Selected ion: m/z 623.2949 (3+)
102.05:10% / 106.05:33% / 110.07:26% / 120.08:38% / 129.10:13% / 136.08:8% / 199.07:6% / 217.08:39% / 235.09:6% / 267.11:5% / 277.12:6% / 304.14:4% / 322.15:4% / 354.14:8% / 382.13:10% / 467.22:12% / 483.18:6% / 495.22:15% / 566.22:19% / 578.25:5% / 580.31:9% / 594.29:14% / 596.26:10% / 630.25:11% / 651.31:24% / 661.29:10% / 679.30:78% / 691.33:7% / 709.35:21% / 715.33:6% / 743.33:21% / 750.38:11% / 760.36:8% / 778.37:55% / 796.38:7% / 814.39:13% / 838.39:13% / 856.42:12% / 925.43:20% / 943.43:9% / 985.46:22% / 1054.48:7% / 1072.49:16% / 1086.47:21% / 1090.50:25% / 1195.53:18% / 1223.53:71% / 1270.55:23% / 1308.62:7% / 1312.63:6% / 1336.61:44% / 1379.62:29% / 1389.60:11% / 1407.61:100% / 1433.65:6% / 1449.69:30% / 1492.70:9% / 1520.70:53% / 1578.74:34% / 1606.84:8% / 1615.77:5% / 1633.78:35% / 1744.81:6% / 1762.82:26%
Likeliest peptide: SPHEDIVFETDHILES
Confidence: 99%
Modified residues: none | Chemical formula: C82H122N20O30 | Calculated monoisotopic mass: 1866.8636 Da | Share of listed intensity explained: 69% | Bond coverage: 13 of 15 | Protein match: Syntaxin-11 (STX11, A0AAA9TUZ8) | Taxon: Bos taurus | Neutral mass: 1866.863 Da | Residues the ladder does not order: P2-H3, T10-D11
Peak annotations: 102.05: imm. E; 106.05: y_1; 110.07: imm. H; 120.08: imm. F; 217.08: y_2-H2O; 235.09: y_2; 267.11: int. HE; 277.12: int. FE; 304.14: b_3-H2O; 322.15: b_3; 354.14: int. TDH; 382.13: int. HED; 467.22: int. TDHI; 483.18: int. ETDH; 495.22: int. HEDI; 566.22: b_5; 580.31: y_5-H2O; 594.29: y_15^3+; 651.31: a_6; 661.29: b_6-H2O; 679.30: b_6; 709.35: y_12^2+; 750.38: a_7; 760.36: b_7-H2O; 778.37: b_7; 796.38: y_7-H2O; 814.39: y_7; 925.43: b_8; 943.43: y_8; 1054.48: b_9; 1072.49: y_9-H2O; 1090.50: y_9; 1270.55: b_11; 1379.62: a_12; 1389.60: b_12-H2O; 1407.61: b_12; 1492.70: a_13; 1520.70: b_13; 1615.77: b_14-H2O; 1633.78: b_14; 1744.81: b_15-H2O; 1762.82: b_15

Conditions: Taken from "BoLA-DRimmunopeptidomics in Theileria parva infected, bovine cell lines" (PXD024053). Source organism: Bos taurus. Keep in mind that nobody digested this sample with a protease before measuring it.